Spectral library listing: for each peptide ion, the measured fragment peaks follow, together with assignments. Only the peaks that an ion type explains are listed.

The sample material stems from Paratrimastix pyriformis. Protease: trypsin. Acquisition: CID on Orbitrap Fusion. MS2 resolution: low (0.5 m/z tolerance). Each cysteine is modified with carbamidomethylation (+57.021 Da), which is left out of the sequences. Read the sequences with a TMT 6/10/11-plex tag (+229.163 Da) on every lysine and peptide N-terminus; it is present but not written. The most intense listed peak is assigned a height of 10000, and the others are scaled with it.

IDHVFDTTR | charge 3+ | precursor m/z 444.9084
298.3; 6555 "b3++"
338.7; 614 "b4-H2O++"
347.8; 4676 "b4++"
369.7; 1093 "y6++"
377.3; 1501 "y3"
421.3; 1151 "b5++"
429.5; 3419 "y7-H2O++"
458.3; 2163 "b2"
479.0; 2039 "b6++"
492.2; 3212 "y4"
493.3; 440 "y4 13C"
577.3; 837 "b3-H2O"
595.3; 6915 "b3"
596.3; 964 "b3 13C"
639.3; 10000 "y5"
640.3; 1471 "y5 13C"
694.4; 312 "b4"
738.3; 1056 "y6"
Probability correct: 0.99

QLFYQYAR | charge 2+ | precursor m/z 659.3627
229.2; 625 "y2-NH3"
330.3; 2375 "a1"
358.2; 5439 "b1"
391.2; 436 "y3-H2O"
392.2; 1304 "y3-NH3"
409.2; 695 "y3"
443.4; 1075 "a2"
471.3; 3777 "b2"
590.3; 703 "a3"
618.4; 7241 "b3"
650.6; 7300 "parent-H2O++"
700.3; 2803 "y5"
701.5; 401 "y5 13C"
753.5; 467 "a4"
781.4; 3955 "b4"
847.4; 5889 "y6"
848.6; 445 "y6 13C"
881.6; 550 "a5"
909.5; 8760 "b5"
960.7; 10000 "y7"
1044.6; 425 "a6"
1072.7; 3965 "b6"
1143.7; 4045 "b7"
1144.5; 580 "b7 13C"
Probability correct: 0.99

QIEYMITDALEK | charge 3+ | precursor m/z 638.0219
345.3; 211 "y4++"
376.3; 5913 "y1"
487.4; 627 "y2-H2O"
504.3; 3684 "b6++"
505.3; 9360 "y2"
506.3; 482 "y2 13C"
545.8; 1289 "b7-H2O++"
554.8; 1362 "b7++"
603.2; 850 "b8-H2O++"
612.2; 937 "b8++"
618.3; 3142 "y3"
647.9; 8770 "b9++"
689.6; 630 "y4"
704.3; 10000 "b10++"
760.2; 1088 "b11-H2O++"
763.5; 1270 "b4"
768.8; 4663 "b11++"
804.5; 411 "y5"
894.4; 1261 "b5"
895.2; 388 "b5 13C"
905.6; 353 "y6"
1007.5; 1339 "b6"
1108.6; 252 "b7"
Probability correct: 0.99

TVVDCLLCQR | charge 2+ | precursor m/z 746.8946
331.4; 1846 "b1"
430.3; 1995 "b2"
501.6; 1345 "a3"
529.2; 1534 "b3"
644.4; 10000 "b4"
804.4; 1489 "b5"
849.4; 7454 "y6"
917.6; 1673 "b6"
964.4; 1828 "y7"
1030.7; 1587 "b7"
Probability correct: 0.99